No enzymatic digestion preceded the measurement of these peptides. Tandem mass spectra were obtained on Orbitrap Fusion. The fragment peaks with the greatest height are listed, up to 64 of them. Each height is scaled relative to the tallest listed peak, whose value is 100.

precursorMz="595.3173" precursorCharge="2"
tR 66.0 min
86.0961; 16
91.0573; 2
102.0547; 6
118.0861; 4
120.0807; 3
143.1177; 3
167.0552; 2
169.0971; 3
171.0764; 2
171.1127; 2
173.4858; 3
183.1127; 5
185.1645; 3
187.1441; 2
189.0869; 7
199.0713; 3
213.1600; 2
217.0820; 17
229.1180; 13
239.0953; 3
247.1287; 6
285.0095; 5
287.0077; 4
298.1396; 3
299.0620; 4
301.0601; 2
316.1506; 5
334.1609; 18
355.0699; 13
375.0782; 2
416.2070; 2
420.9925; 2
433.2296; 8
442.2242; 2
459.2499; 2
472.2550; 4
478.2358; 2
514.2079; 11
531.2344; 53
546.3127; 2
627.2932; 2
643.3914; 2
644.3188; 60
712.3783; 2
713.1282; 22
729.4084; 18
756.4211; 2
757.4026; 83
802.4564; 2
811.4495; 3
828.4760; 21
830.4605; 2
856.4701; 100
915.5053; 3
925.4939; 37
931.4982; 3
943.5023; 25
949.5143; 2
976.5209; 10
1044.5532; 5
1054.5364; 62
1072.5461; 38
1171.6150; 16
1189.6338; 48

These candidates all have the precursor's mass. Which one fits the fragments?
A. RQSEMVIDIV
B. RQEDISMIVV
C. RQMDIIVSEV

Final answer: C, RQMDIIVSEV.

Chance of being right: 0.99
Explained peaks: {"imm. L/I": 86.0961, "imm. E": 102.0547, "y1": 118.0861, "int IV-CO": 185.1645, "int SE-CO": 189.0869, "int SE-H2O": 199.0713, "int IV": 213.1600, "int SE": 217.0820, "y2-H2O": 229.1180, "y2": 247.1287, "y3-H2O": 316.1506, "y3": 334.1609, "b3": 416.2070, "y4": 433.2296, "b8^2": 472.2550, "b4-NH3": 514.2079, "b4": 531.2344, "y5": 546.3127, "b5-NH3": 627.2932, "b5": 644.3188, "a6": 729.4084, "b6": 757.4026, "a7": 828.4760, "b7": 856.4701, "a8": 915.5053, "b8-H2O": 925.4939, "b8": 943.5023, "a9": 1044.5532, "b9-H2O": 1054.5364, "b9": 1072.5461}